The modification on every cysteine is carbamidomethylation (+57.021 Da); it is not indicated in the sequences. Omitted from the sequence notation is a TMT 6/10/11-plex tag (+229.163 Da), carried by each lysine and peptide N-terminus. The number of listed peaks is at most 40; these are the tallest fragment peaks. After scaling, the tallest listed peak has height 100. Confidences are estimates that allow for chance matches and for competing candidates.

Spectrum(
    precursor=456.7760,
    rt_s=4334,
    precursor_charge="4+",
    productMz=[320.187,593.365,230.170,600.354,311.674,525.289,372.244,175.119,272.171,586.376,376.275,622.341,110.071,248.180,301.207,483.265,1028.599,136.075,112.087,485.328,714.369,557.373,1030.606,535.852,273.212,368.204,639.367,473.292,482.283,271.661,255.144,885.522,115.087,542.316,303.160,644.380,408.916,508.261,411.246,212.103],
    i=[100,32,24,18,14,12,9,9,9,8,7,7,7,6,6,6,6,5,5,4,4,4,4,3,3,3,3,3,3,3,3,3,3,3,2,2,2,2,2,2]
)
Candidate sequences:
- AALDLKDPNRPR - 99%
Calculated monoisotopic mass: 1823.0783 Da; Precursor error: -1.9 ppm; Explained intensity: 82%; Protein match: RILP-like protein 1 (Rilpl1, Q9JJC6); Organism: Mus musculus; Precursor neutral mass: 1823.075 Da; Stretches of unproven order: L5-K6, N9-R10
Assignments:
112.09  immonium R-NH3
175.12  y1+
212.10  internal-PN
230.17  intact tag
255.14  y2-NH3+
271.66  y4++
272.17  y2+
273.21  a1+
301.21  b1+
311.67  y5-NH3++
320.19  y5++
368.20  internal-PNR
372.24  b2+
408.92  y8+++
411.25  y3-NH3+
473.29  internal-KD
485.33  b3+
525.29  y4-NH3+
535.85  b6++
542.32  y4+
586.38  internal-DLK
593.37  b7++
600.35  b4+
622.34  y5-NH3+
639.37  y5+

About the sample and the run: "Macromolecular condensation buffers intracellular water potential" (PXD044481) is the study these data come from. Organism: Mus musculus. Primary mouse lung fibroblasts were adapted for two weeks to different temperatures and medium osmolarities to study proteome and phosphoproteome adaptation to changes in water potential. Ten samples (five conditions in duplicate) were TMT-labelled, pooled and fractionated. Conditions of this sample: material: primary lung fibroblasts; tmt channels: control, hypoosmotic, hyperosmotic, low temperature, high temperature (duplicates) mixed in one run. The peptides result from digestion with trypsin. Fragmentation: HCD; instrument: Q Exactive.